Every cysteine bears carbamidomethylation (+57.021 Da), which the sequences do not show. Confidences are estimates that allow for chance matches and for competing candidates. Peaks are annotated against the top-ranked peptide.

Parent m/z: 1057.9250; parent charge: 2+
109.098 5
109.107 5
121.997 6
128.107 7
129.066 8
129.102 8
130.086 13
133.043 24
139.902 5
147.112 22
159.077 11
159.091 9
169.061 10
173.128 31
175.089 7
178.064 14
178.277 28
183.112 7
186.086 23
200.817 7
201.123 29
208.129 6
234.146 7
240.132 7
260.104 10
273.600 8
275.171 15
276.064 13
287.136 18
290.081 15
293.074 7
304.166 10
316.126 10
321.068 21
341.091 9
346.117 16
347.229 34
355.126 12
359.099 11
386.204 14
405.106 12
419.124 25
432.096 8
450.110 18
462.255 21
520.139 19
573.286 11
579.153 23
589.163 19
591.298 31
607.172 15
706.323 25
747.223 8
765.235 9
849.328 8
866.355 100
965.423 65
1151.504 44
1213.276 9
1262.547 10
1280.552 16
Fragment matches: 147.112 [y1+ +K] | 347.229 [y3+ +SI] | 462.255 [y4+ +D] | 591.298 [y5+ +E] | 706.323 [y6+ +D] | 866.355 [y7+ +C] | 965.423 [y8+ +V] | 1151.504 [y9+ +W] | 1280.552 [y10+ +E] | 201.123 [b2+ +VT] | 386.204 [b4+ +GQ] | 129.102 [y1-H2O+] | 130.086 [y1-NH3+] | 573.286 [y5-H2O+] | 849.328 [y7-NH3+] | 183.112 [b2-H2O+] | 240.132 [b3-H2O+] | 173.128 [a2+] | 159.077 [internal TG] | 186.086 [internal GQ] | 260.104 [internal VC] | 276.064 [internal CD] | 287.136 [internal TGQ] | 290.081 [internal CE] | 293.074 [internal CC-CO] | 321.068 [internal CC] | 346.117 [internal GQC] | 405.106 [internal CDE] | 419.124 [internal CEE] | 450.110 [internal CCE] | 579.153 [internal CCEE] | 133.043 [imm C(cam)] | 159.091 [imm W]
Peptide call: VTGQCCEEWVCDEDSIK 0.99
PTMs: only the fixed ones | Elemental formula: C85H131N23O34S3 | Monoisotopic mass: 2113.8391 Da | Precursor mass error: -1.7 ppm | Explained intensity: 72% | Bond coverage: 11 of 16 | Species: Homo sapiens

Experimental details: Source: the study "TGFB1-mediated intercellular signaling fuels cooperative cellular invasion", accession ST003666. organism=Homo sapiens. Proteins were subjected to digestion with trypsin. Mass spectrometer Thermo Orbitrap Fusion Lumos Tribrid, fragmentation HCD.